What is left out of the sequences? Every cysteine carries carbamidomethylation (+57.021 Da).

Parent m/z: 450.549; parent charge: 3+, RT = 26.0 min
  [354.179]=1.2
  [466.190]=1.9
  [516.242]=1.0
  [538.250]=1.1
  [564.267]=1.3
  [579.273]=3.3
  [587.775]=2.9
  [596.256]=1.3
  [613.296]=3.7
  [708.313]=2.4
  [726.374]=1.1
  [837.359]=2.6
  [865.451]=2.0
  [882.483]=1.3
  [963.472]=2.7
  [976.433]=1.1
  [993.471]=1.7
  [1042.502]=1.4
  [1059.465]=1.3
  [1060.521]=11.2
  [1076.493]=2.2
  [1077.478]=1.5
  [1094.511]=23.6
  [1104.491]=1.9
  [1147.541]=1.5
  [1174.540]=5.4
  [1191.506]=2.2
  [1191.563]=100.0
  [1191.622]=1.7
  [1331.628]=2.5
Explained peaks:
* 466.190 = y3 +RCM
* 579.273 = y4 +I
* 708.313 = y5 +E
* 837.359 = y6 +E
* 993.471 = y7 +R
* 1094.511 = y8 +T
* 1191.563 = y9 +P
* 976.433 = y7-NH3
* 1076.493 = y8-H2O
* 1077.478 = y8-NH3
* 1174.540 = y9-NH3
* 587.775 = y9-NH3(2+)
* 516.242 = TREE internal
* 613.296 = PTREE internal
* 726.374 = PTREEI internal
Shortlist:
1. GTPTREEIRCM | 99%
Explained intensity: 82%; Backbone bonds with an ion: 7 of 10; Measured neutral mass: 1348.625 Da; Residues whose order the peaks leave open: G1-T2, R9-M11

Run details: The sample is from Arabidopsis thaliana. Digested with chymotrypsin.